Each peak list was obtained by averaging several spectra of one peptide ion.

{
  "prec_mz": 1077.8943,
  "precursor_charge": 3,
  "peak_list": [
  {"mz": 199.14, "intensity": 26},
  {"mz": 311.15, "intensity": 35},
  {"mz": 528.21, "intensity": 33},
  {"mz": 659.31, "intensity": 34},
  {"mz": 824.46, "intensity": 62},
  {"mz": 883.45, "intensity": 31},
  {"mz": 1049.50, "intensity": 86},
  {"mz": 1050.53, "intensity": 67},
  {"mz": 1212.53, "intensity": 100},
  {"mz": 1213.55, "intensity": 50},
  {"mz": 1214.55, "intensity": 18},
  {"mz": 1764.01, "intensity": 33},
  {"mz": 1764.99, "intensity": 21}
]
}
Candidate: ELGTYLYESLLSVPNVQIYGPAPSQTVHR
Probability correct: 60%
Other contenders: other (prob. 40%)
Interpreted peaks:
ion	m/z
y(7)	824.46
y(10)	1049.50
y(11)	1212.53
y(16)	1764.01
b(6)-H2O	659.31
y(10) isotope	1050.53
y(11) isotope	1213.55
y(16) isotope	1764.99

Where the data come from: The sample was taken from Zea mays. The spectra were recorded with HCD fragmentation. Expect fragment mass errors of up to 0.5 m/z.